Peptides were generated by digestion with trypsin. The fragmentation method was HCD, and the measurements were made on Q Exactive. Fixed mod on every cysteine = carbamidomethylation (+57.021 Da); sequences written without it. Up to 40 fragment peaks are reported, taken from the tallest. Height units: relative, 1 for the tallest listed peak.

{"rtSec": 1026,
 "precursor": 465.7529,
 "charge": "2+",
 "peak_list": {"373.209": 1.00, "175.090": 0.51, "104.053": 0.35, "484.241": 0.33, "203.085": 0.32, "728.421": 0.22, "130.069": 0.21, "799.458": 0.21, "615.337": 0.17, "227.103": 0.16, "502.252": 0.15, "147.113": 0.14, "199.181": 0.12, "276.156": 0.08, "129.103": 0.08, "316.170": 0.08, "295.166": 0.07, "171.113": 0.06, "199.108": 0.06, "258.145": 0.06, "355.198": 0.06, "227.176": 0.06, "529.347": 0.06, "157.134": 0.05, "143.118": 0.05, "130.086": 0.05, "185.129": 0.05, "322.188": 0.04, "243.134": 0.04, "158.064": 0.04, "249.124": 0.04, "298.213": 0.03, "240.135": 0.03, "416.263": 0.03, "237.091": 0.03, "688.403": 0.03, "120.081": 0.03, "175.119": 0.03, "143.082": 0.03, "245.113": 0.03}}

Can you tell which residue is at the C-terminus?
K = lysine.

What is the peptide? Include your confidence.
MALIEPEK (99%)

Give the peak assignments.
104.053  Imm-M
129.103  y1-H2O
130.086  y1-NH3
147.113  y1
157.134  internal AL-CO
175.090  a2
185.129  internal AL
199.108  internal EP-CO
199.181  internal LI-CO
203.085  b2
227.103  internal EP
227.176  internal LI
243.134  internal IE
258.145  y2-H2O
276.156  y2
298.213  internal ALI
316.170  b3
355.198  y3-H2O
373.209  y3
484.241  y4-H2O
502.252  y4
615.337  y5
728.421  y6
799.458  y7

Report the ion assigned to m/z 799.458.
Identity of m/z 799.458: y7 - the last 7 residues (ALIEPEK), charge 1+.

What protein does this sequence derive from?
Cullin-associated NEDD8-dissociated protein 1 (CAND1, Q8L5Y6), residues 958 to 965; the same sequence is also encoded elsewhere (other genes: 4).

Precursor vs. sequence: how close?
Calculated m/z: 465.7519; error: +2.2 ppm.

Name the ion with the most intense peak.
m/z 373.209: y3, the last 3 residues (PEK), charge 1+.